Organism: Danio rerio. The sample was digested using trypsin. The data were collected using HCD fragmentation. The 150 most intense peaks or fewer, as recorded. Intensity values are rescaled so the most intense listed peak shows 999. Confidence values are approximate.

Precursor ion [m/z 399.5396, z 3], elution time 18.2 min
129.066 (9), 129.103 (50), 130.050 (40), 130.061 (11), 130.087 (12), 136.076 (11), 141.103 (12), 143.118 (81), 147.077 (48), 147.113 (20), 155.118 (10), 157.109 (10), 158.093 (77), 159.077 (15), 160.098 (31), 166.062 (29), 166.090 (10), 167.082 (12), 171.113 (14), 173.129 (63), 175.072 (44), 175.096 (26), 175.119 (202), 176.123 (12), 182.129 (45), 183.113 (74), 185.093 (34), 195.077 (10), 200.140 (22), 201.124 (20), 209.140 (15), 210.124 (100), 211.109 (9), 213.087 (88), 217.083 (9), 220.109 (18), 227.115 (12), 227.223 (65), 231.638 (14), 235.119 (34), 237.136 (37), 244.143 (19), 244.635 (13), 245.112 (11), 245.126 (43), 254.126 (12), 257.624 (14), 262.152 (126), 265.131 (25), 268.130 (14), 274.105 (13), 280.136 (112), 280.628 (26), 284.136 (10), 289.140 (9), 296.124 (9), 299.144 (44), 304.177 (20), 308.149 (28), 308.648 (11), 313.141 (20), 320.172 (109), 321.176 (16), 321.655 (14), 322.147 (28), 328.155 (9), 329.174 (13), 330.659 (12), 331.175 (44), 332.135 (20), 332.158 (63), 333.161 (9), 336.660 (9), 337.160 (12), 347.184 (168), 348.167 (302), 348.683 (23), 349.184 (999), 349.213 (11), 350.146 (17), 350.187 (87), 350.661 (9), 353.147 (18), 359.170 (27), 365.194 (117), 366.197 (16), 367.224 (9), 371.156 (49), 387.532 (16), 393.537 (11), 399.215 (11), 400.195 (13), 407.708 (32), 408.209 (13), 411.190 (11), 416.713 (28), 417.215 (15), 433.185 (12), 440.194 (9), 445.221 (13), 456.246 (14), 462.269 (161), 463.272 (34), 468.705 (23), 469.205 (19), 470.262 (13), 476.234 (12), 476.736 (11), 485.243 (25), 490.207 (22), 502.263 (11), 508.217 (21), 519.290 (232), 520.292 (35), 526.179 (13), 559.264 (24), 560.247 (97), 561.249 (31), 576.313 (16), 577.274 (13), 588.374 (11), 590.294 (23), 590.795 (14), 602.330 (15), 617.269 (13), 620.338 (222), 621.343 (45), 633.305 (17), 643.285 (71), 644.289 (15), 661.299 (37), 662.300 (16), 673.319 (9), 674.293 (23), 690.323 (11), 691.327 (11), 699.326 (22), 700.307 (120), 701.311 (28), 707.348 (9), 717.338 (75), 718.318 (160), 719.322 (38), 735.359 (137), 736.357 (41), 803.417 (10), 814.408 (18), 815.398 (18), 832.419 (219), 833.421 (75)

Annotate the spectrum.
175.119 -> y1 +R | 262.152 -> y2 +S | 349.184 -> y3 +S | 175.096 -> y3^2 | 462.269 -> y4 +I | 231.638 -> y4^2 | 519.290 -> y5 +G | 620.338 -> y6 +T | 735.359 -> y7 +D | 832.419 -> y8 +P | 416.713 -> y8^2 | 485.243 -> y9^2 +H | 365.194 -> b3 +QVH | 577.274 -> b5 +PD | 289.140 -> b5^2 | 157.109 -> y1-18 | 158.093 -> y1-17 | 244.143 -> y2-18 | 245.126 -> y2-17 | 331.175 -> y3-18 | 332.158 -> y3-17 | 166.090 -> y3-18^2 | 502.263 -> y5-17 | 602.330 -> y6-18 | 814.408 -> y8-18 | 815.398 -> y8-17 | 407.708 -> y8-18^2 | 476.234 -> y9-18^2 | 210.124 -> b2-18 | 211.109 -> b2-17 | 347.184 -> b3-18 | 348.167 -> b3-17 | 445.221 -> b4-17 | 559.264 -> b5-18 | 560.247 -> b5-17 | 280.136 -> b5-18^2 | 280.628 -> b5-17^2 | 661.299 -> b6-17 | 330.659 -> b6-18^2 | 717.338 -> b7-18 | 718.318 -> b7-17 | 359.170 -> b7-18^2 | 200.140 -> a2 | 393.537 -> precursor-18^3 | 143.118 -> int(GI-28) | 147.077 -> int(SS-28) | 159.077 -> int(TG) | 171.113 -> int(GI) | 173.129 -> int(IS-28) | 175.072 -> int(SS) | 183.113 -> int(IS-18) | 185.093 -> int(PD-28) | 201.124 -> int(IS) | 209.140 -> int(VH-28) | 213.087 -> int(PD) | 217.083 -> int(DT) | 235.119 -> int(HP) | 237.136 -> int(VH) | 274.105 -> int(DTG) | 350.146 -> int(HPD) | 371.156 -> int(PDTG) | 176.123 -> y1+i | 333.161 -> y3-17+i | 350.187 -> y3+i | 366.197 -> b3+i | 408.209 -> y8-18^2+i | 417.215 -> y8^2+i | 463.272 -> y4+i | 476.736 -> y9-18^2+i | 520.292 -> y5+i | 561.249 -> b5-17+i | 621.343 -> y6+i | 662.300 -> b6-17+i | 719.322 -> b7-17+i | 736.357 -> y7+i | 833.421 -> y8+i

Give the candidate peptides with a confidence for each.
QVHPDTGISSR
Conf.: 99%

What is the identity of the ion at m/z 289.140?
At m/z 289.140 the ion is b5^2, which denotes the first 5 residues (QVHPD), charge 2+.